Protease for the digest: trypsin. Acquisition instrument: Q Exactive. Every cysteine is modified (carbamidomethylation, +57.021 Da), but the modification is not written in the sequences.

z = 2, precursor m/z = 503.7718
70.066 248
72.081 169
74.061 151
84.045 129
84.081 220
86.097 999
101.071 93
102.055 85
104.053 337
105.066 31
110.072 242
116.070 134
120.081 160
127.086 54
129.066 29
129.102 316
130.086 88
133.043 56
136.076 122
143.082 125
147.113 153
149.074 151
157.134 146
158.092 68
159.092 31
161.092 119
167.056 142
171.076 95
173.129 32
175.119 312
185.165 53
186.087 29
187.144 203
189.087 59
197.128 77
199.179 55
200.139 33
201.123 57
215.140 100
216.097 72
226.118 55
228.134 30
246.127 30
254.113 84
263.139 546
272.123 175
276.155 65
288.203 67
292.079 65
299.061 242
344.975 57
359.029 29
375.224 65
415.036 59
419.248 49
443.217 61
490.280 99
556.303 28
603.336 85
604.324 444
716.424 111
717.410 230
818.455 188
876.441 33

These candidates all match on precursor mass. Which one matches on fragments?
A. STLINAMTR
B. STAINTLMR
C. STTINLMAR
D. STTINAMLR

Choice D, STTINAMLR. b and y ions matched: 3 for A, 4 for B, 6 for C and 8 for D.

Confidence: 0.99
Ion assignments: 74.061 (immonium T), 86.097 (immonium L/I), 104.053 (immonium M), 158.092 (y1-NH3), 161.092 (a2), 171.076 (b2-H2O), 175.119 (y1), 189.087 (b2), 272.123 (b3-H2O), 288.203 (y2), 419.248 (y3), 490.280 (y4), 604.324 (y5), 717.410 (y6), 818.455 (y7)